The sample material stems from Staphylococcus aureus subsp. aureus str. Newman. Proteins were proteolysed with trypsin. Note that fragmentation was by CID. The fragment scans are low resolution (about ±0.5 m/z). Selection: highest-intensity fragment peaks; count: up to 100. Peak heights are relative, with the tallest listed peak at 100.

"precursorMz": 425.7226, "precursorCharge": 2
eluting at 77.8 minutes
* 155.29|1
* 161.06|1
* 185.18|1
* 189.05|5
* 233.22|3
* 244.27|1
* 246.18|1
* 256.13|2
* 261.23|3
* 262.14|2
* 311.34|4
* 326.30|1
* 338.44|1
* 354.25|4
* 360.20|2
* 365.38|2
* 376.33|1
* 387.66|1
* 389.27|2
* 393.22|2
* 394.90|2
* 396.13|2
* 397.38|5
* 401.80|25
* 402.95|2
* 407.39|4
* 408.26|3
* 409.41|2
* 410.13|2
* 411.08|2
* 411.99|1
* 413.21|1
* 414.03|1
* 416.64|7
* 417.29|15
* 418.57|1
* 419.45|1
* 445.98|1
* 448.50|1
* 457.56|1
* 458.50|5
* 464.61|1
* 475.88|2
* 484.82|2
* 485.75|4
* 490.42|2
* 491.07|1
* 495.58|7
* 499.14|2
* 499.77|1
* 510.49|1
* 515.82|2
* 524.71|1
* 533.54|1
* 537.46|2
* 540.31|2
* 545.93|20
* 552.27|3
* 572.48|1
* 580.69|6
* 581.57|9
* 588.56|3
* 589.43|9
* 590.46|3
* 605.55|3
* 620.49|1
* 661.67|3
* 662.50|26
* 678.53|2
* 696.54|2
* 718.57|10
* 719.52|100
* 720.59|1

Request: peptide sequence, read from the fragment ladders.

From precursor m/z 425.7226 and charge 2+, the neutral mass comes to 849.431 Da.

Here is the y series, read from the C-terminus and starting from water plus a proton (19.018):
y? 311.34: +292.32 = a gap that could be E + Y
y? 458.50: +147.16 = F
y? 605.55: +147.05 = F
y? 662.50: +56.95 = G
y? 719.52: +57.02 = G
Subtracting the last y ion from MH+: 130.92 = M

b ions in order from the N-terminus, measured from a proton (1.007):
b2 189.05: +188.04 = a gap that could be G + M, or S + T
b? 696.54: +507.49 = a gap, left open
MH+ minus water minus the last b ion: 135.89 = a gap, left open

Joining the ladders at b 696.54 and y 311.34: 156.43 = a gap that could be R, or G + V

Combined: MGGFF<156.43><135.89>. These steps give only the mass of each gap.

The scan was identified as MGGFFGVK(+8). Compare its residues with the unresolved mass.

Gap 156.43 -> GV (156.090)
Gap 135.89 -> K(+8) (136.109)
Whole peptide: calculated 849.430 Da, measured 849.431.

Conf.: 0.99
Assigned peaks:
y3	311.34
y4	458.50
y5	605.55
y6	662.50
y7	719.52
b2	189.05
b7	696.54
y5-17	588.56
y7 M+1	720.59